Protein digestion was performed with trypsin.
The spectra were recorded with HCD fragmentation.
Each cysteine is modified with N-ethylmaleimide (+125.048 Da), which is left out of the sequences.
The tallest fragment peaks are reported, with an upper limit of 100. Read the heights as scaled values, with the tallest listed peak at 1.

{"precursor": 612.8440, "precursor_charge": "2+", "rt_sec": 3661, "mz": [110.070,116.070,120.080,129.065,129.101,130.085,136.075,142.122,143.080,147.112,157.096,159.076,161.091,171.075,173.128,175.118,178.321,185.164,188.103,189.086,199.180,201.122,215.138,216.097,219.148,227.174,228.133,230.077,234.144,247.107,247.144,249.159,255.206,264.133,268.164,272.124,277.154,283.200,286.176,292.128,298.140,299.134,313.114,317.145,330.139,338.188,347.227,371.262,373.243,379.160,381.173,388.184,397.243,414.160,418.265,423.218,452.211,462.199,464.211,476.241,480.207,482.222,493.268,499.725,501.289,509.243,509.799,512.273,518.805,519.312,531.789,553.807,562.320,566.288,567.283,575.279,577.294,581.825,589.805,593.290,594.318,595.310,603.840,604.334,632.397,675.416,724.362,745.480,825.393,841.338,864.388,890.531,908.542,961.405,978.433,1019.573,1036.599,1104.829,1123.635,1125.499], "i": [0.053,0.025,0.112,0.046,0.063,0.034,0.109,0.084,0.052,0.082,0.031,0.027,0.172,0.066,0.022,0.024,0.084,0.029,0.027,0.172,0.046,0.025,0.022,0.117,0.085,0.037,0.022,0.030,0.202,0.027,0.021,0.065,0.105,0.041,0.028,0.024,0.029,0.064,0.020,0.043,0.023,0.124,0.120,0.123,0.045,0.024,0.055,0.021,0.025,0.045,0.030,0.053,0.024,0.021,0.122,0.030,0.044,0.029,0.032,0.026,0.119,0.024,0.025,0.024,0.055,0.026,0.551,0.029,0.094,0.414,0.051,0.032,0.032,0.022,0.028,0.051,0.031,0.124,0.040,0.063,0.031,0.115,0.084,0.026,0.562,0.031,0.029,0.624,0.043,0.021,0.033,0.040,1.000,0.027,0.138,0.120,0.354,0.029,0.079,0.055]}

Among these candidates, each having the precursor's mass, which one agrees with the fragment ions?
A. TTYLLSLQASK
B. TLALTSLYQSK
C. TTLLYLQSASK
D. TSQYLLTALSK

It is D, TSQYLLTALSK.

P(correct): 99%
Explained peaks:
147.112,y1
234.144,y2
347.227,y3
418.265,y4
519.312,y5
632.397,y6
745.480,y7
373.243,y7^2
908.542,y8
1036.599,y9
518.805,y9^2
1123.635,y10
562.320,y10^2
189.086,b2
317.145,b3
480.207,b4
593.290,b5
129.101,y1-18
130.085,y1-17
890.531,y8-18
1019.573,y9-17
509.799,y9-18^2
553.807,y10-17^2
171.075,b2-18
299.134,b3-18
462.199,b4-18
575.279,b5-18
161.091,a2
452.211,a4
603.840,precursor-18^2
604.334,precursor-17^2
173.128,internal LS-28
188.103,internal SQ-28
199.180,internal LL-28
201.122,internal LS
215.138,internal LT
216.097,internal SQ
227.174,internal LL
249.159,internal YL-28
264.133,internal QY-28
268.164,internal LTA-18
277.154,internal YL
286.176,internal LTA
292.128,internal QY
379.160,internal SQY
136.075,imm. Y